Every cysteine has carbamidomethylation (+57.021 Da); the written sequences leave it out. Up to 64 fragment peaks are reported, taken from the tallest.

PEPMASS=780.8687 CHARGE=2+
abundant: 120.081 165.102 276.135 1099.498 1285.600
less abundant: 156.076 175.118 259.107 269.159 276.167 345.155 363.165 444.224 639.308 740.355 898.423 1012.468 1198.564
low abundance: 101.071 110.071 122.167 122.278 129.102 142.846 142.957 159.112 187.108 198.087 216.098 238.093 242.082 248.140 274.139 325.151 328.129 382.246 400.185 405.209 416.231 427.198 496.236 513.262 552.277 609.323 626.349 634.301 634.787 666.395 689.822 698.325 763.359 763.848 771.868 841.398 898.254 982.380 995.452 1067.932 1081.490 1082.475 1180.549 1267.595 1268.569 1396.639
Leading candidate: FQSVSNGTTSFETR
Certainty: 99%
Mods: none | Chemical formula: C66H101N19O25 | Error: +0.8 ppm | Share of listed intensity explained: 79% | Bonds covered: 12 of 13 | Neutral mass: 1559.723 Da
What each peak is: 120.08 imm. F, 1099.50 y10, 276.14 b2, 1285.60 y12, 345.16 b3-H2O, 898.42 y8, 259.11 b2-NH3, 1012.47 y9, 363.17 b3, 1198.56 y11, 276.17 y2, 740.36 y6, 639.31 y5, 444.22 b4-H2O, 175.12 y1, 1082.48 y10-NH3, 159.11 internal SV-CO, 1268.57 y12-NH3, 841.40 y7, 1081.49 y10-H2O, 405.21 y3, 552.28 y4, 1267.60 y12-H2O, 187.11 internal SV, 248.14 a2, 101.07 imm. Q, 198.09 internal QS-H2O, 1180.55 y11-H2O, 216.10 internal QS, 698.33 y13-H2O^2, 1396.64 y13-NH3, 771.87 precursor-H2O^2, 634.30 y12-H2O^2, 274.14 internal SVS, 634.79 y12-NH3^2

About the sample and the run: The sample under study is from Marchantia polymorpha. Sample details: run type: fraction series; material: thallus with rhizoids; pooled conditions: Tak-1, Tak-2, Mpfer-1, Mpmri-1; extract: strong cation exchange fractionation; fraction: SCX fraction 7. Proteins were cut into peptides with trypsin. The spectra come from Q Exactive Plus, and fragmentation was by HCD.